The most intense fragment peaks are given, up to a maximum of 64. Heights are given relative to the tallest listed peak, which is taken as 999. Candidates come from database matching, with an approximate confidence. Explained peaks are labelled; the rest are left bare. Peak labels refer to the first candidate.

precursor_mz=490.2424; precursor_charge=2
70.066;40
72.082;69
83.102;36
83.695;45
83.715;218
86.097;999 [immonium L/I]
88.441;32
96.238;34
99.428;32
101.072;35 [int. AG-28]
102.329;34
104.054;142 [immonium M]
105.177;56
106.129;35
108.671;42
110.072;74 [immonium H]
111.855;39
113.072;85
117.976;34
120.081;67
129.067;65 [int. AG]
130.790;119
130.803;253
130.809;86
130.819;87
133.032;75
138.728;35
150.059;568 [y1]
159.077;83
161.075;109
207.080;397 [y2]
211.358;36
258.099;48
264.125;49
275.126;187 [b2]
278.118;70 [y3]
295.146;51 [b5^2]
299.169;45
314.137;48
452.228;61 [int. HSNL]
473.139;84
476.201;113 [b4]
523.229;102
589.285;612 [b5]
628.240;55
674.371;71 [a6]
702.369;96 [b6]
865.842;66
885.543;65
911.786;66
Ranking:
1. HHSNLIAGM | near certain, 99%
Mods: none
Chemical formula: C41H66N14O12S
Calculated mass: 978.4705 Da
Bonds covered: 6 of 8
Source protein: Long-chain-fatty-acid--CoA ligase 4 (ACSL4, O60488)
Residues: 291-299
Neutral mass: 978.470 Da
Stretches of unproven order: S3-N4

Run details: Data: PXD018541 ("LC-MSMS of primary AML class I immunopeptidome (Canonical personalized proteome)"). Organism: Homo sapiens. Conditions of this sample: material: leukemic blasts; clinical group: acute myeloid leukemia; extract: MHC class I peptides. The peptides went into the measurement without being digested by a protease. The spectra were recorded on Q Exactive HF.